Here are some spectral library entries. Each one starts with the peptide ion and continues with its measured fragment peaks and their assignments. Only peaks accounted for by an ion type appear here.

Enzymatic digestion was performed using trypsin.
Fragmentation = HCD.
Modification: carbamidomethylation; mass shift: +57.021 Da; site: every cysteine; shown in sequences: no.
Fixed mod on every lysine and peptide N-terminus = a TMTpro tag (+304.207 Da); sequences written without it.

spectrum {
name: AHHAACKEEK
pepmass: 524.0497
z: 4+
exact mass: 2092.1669
mz	norm. int.	annotation
110.072	100	imm. H
181.109	4	int(HA-28)
209.103	7	int(HA)
305.215	10	intact tag
325.688	24	b3^2+
348.257	6	a1
361.207	13	b4^2+
376.252	31	b1
396.726	4	b5^2+
451.320	14	y1
485.316	18	a2
513.311	70	b2
527.629	4	y8^3+
571.357	4	y4^2+
580.363	7	y2
650.369	5	b3
651.373	7	y5^2+
686.892	15	y6^2+
709.406	7	y3
722.411	13	y7^2+
}
Reliability: 99%